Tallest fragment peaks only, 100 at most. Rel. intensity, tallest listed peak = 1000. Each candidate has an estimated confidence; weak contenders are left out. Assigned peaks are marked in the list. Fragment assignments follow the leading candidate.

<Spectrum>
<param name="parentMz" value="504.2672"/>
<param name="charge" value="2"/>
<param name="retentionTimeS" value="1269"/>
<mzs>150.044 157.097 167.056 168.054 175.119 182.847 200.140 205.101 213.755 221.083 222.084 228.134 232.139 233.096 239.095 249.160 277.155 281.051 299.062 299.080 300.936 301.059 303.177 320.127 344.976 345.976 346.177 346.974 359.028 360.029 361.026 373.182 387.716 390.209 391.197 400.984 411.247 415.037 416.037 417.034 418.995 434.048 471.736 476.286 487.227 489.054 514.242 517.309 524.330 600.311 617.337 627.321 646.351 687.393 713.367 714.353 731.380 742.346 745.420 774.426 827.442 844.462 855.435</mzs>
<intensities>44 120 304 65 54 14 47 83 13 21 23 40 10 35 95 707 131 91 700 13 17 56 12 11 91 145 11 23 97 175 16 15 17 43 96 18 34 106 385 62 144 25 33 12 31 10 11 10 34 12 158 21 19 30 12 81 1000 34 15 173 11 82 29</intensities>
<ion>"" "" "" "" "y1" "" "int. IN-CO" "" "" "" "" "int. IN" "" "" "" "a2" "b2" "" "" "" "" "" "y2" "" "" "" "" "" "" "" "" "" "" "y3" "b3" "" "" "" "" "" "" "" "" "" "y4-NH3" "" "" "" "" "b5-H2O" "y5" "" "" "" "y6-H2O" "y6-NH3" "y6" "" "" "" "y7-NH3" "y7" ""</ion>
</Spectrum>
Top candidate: YININSQR, probability 99%
Molecular formula: C43H70N14O14
Calculated monoisotopic mass: 1006.5196 Da
Share of listed intensity explained: 42%
Bonds covered: 6 of 7
Precursor neutral mass: 1006.520 Da
Cleavage: one end was not made by the enzyme

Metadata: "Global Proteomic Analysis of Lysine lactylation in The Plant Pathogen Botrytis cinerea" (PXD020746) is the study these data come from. Recorded for this sample: organism: Botrytis cinerea; strain: B05.10; material: mycelium; genotype: wild type; medium: YEPD; extract: anti-lactyllysine enriched tryptic peptides. Proteolytic enzyme: trypsin. Acquired on Q Exactive HF with HCD.